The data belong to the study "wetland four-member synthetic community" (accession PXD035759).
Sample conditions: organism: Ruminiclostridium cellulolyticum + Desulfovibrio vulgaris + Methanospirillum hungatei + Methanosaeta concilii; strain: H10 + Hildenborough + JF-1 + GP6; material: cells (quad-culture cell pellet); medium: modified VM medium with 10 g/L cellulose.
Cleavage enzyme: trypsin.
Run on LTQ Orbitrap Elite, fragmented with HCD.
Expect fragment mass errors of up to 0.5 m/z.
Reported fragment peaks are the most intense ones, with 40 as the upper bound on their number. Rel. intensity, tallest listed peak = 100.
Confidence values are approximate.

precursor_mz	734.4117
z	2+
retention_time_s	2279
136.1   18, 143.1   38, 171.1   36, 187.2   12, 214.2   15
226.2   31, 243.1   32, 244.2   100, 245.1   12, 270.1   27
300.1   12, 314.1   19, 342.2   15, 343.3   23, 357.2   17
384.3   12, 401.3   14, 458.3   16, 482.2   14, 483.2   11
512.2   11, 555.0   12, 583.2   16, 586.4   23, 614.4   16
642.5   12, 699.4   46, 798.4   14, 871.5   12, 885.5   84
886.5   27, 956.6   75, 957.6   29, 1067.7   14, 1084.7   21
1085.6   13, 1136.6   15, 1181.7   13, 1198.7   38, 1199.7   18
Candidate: GLVNQASVLQDVPK
Assignment confidence: 99%
Modified residues: none
Error: -0.3 ppm
Share of listed intensity explained: 74%
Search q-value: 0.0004
Protein match: MazG family protein (Ccel_3086, B8I052)
Species: Ruminiclostridium cellulolyticum
Peak identities:
143.1 a2
171.1 b2
226.2 y2-H2O
244.2 y2
270.1 b3
343.3 y3
384.3 b4
458.3 y4
512.2 b5
583.2 b6
586.4 y5
699.4 y6
798.4 y7
885.5 y8
886.5 y8 13C
956.6 y9
957.6 y9 13C
1067.7 y10-NH3
1084.7 y10
1085.6 y10 13C
1181.7 y11-NH3
1198.7 y11
1199.7 y11 13C